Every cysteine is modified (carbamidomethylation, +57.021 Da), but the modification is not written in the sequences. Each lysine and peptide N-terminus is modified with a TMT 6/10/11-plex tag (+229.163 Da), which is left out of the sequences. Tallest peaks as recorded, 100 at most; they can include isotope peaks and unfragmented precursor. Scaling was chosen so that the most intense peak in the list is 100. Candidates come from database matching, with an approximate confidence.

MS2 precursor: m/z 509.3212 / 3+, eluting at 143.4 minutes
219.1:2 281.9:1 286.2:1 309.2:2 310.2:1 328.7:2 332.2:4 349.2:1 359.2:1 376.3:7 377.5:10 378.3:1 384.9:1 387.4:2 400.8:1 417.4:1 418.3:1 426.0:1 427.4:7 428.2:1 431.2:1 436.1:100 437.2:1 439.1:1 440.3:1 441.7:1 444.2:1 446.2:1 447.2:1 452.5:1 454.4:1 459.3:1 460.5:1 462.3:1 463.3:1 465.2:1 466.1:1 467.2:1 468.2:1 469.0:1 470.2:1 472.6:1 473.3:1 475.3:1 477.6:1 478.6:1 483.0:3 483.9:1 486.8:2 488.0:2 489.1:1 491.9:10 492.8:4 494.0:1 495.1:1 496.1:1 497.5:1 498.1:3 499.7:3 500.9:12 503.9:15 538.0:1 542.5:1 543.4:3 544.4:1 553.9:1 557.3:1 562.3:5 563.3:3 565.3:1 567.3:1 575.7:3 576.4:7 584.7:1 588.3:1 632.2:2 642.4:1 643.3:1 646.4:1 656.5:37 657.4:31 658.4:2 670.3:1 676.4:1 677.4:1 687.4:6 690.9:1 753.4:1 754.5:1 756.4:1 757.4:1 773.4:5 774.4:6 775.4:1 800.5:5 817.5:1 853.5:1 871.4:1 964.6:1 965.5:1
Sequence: TIVLPPNWK (confident)
Chemical formula: C68[13C]8H122N14[15N]2O16 | Calculated monoisotopic mass: 1524.9434 Da | Share of listed intensity explained: 49% | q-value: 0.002 | Order taken from the database: T1-V3, P6-N7
Explained peaks: 376.3 (y1); 377.5 (b5++); 387.4 (y4++); 436.1 (y5++); 483.0 (b7++); 543.4 (b3); 544.4 (b3 isotope); 562.3 (y2); 656.5 (b4); 773.4 (y4)

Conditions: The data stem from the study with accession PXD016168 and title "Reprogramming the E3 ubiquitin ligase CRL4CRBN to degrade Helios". Biological source: Homo sapiens. Sample details: run type: fraction series; strain: Jurkat; material: cells; health: T-cell acute lymphoblastic leukemia cell line; time: 4 hours; tmt channels: vehicle (DMSO) x3, ALV1 1 µM, ALV2 1 µM; fraction: 4. Enzyme used for proteolysis: trypsin. Spectra were acquired by CID fragmentation; the instrument was Orbitrap Fusion Lumos. Fragment m/z values are accurate only to about 0.5.